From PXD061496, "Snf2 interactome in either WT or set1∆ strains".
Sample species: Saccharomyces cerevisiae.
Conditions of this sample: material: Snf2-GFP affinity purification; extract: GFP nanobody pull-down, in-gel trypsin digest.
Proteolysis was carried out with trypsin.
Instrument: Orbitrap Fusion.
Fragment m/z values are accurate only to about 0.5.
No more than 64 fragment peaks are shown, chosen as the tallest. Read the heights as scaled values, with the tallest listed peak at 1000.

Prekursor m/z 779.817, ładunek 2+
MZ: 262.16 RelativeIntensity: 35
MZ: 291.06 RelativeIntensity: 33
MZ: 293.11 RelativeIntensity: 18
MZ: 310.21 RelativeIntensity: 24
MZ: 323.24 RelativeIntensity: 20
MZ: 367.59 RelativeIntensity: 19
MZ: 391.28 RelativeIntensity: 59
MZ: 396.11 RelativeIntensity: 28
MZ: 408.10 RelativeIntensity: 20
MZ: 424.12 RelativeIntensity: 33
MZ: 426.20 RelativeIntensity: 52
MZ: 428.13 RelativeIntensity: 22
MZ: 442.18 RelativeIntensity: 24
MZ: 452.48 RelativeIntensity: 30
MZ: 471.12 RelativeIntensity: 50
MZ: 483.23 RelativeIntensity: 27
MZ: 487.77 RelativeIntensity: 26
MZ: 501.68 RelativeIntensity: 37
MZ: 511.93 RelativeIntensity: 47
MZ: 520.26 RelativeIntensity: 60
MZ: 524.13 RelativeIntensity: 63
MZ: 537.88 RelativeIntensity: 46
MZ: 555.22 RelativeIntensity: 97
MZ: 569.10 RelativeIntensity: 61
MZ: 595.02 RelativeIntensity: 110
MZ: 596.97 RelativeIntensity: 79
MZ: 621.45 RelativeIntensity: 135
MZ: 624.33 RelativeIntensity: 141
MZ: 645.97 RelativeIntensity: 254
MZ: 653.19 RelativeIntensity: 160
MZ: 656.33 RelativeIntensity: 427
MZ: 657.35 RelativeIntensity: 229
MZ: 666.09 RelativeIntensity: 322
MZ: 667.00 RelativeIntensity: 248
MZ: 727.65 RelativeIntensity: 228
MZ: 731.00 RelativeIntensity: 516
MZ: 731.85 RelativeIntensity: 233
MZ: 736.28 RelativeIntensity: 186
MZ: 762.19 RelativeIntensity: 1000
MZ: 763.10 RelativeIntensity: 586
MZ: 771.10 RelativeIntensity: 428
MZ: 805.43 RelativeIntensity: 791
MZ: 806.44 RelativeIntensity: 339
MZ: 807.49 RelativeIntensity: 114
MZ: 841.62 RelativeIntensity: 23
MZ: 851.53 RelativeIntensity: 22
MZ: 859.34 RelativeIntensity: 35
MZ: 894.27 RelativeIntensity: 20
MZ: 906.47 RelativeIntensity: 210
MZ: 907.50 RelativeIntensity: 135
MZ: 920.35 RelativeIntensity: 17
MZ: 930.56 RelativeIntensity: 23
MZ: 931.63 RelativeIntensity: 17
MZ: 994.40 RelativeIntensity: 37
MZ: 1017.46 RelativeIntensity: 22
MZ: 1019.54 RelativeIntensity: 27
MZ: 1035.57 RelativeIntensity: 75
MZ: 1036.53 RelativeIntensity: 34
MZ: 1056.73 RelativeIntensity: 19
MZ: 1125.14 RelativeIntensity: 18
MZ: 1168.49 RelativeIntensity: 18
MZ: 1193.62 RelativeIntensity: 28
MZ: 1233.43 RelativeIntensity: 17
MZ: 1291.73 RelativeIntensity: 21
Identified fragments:
  262.16 y2
  391.28 y3
  520.26 y4
  621.45 y5
  805.43 y7
  906.47 y8
  1035.57 y9
  666.09 y11++
  396.11 b3
  524.13 b4
  653.19 b5
  851.53 b7
  1168.49 b10
  1017.46 y9-H2O
  426.20 b4-H3PO4
  555.22 b5-H3PO4
  656.33 b6-H3PO4
  736.28 b6-H2O
  920.35 b8-H2O
  731.00 p-H3PO4++
  771.10 p-H2O++
  657.35 b6-H3PO4 M+1
  806.44 y7 M+1
  907.50 y8 M+1
  1036.53 y9 M+1
Suggested sequence: LDS[Phospho]QETPSTEESR, good, 90%
Mods: phosphorylation on S3 | Chemical formula: C58H96N17O31P | Calculated mass: 1557.6196 Da | Backbone bonds with an ion: 10 of 12 | Protein match: SWI/SNF complex subunit SWI3 (SWI3, P32591) | Location: 86-98 | Organism: Saccharomyces cerevisiae | Order not fixed by the main ion series: L1-D2, S12-R13